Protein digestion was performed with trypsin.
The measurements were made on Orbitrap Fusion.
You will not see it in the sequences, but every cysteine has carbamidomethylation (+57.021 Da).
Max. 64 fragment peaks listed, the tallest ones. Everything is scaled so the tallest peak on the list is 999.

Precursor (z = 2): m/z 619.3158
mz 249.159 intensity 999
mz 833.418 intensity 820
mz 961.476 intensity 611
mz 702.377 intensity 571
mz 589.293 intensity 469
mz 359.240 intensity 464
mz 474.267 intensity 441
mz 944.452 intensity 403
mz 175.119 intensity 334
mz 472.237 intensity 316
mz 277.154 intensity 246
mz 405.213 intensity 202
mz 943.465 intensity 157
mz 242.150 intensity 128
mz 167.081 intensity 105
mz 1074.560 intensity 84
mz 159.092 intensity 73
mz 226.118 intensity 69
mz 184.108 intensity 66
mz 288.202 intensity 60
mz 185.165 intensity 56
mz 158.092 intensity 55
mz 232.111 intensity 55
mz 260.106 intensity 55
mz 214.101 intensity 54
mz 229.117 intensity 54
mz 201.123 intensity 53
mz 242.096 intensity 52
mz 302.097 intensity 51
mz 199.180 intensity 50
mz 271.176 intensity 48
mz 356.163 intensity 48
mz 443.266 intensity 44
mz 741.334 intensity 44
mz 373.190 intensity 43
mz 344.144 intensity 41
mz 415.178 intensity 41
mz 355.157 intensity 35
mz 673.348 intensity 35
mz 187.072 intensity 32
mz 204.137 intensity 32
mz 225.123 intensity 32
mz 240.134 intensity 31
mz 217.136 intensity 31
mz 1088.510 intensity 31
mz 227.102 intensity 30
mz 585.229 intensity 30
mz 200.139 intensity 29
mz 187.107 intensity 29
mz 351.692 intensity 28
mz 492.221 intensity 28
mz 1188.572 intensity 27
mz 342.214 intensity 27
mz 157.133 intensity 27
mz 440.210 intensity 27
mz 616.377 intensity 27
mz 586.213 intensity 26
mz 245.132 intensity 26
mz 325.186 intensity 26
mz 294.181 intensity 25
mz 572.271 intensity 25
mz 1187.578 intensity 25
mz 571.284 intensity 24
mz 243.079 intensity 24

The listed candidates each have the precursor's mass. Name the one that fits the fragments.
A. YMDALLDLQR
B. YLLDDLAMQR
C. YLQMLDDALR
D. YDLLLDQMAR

(C)
b and y ions matched: 2 for A, 4 for B, 12 for C and 2 for D.

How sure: 99%
Labelled peaks: {"y_1": 175.119, "y_2": 288.202, "y_3": 359.240, "y_4": 474.267, "y_5": 589.293, "y_6": 702.377, "y_6²⁺": 351.692, "y_7": 833.418, "y_8": 961.476, "y_9": 1074.560, "b_2": 277.154, "b_3": 405.213, "y_1-NH3": 158.092, "y_2-NH3": 271.176, "y_3-NH3": 342.214, "y_5-H2O": 571.284, "y_5-NH3": 572.271, "y_8-H2O": 943.465, "y_8-NH3": 944.452, "y_8-H2O²⁺": 472.237, "a_2": 249.159, "internal DA": 187.072, "internal LD-CO": 201.123, "internal ML-CO": 217.136, "internal LD": 229.117, "internal QM-CO": 232.111, "internal LQ": 242.150, "internal ML": 245.132, "internal QM": 260.106, "internal DDA": 302.097, "internal LDD": 344.144, "internal LQM": 373.190}